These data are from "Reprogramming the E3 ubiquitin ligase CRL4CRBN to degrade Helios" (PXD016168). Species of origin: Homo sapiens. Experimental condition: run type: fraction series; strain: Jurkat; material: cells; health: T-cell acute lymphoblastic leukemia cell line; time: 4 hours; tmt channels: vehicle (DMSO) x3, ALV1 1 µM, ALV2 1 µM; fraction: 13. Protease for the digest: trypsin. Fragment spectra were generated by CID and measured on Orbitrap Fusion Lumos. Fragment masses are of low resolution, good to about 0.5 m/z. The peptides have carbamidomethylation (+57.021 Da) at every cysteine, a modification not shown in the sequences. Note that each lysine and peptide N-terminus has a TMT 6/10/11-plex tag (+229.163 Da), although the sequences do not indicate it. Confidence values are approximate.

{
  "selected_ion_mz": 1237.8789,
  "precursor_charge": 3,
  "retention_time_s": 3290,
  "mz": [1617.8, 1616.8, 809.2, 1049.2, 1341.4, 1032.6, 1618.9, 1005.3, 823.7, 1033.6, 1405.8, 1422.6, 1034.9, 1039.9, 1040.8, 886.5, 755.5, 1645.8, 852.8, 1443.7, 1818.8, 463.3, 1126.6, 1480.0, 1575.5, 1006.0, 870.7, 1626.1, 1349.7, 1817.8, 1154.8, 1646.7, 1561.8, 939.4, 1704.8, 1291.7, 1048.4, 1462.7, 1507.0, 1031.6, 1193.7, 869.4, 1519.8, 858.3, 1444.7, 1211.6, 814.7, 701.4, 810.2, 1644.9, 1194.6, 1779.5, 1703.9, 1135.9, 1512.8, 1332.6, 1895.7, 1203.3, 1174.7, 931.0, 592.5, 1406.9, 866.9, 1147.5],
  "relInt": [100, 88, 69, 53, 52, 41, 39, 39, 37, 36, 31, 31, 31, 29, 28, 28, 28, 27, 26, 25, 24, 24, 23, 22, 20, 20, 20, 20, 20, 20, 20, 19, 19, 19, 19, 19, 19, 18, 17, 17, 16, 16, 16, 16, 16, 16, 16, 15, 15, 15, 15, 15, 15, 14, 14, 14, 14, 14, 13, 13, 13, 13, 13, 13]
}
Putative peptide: GYNHGQGSYSYSNSYNSPGGGGGSDYNYESK
How sure: 0.99
Calculated mass: 3710.6188 Da
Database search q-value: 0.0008
Species: Homo sapiens
Neutral mass: 3710.615 Da
Explained peaks:
1617.8,y14 M+1
1616.8,y14
809.2,y14^2
1341.4,y23^2
1032.6,y6
1005.3,b16^2
1405.8,y11
1034.9,y18^2
886.5,b6
755.5,y4
852.8,y15^2
1443.7,b11
1818.8,y16 M+1
463.3,y2
1817.8,y16
1291.7,y9
1048.4,b17^2
1462.7,y12
1193.7,b9
869.4,y5 or b6-17
1519.8,y13
701.4,b4
1644.9,b13
1194.6,b9 M+1
1703.9,y15
1512.8,b12-18
592.5,y3
1406.9,y11 M+1
1147.5,y7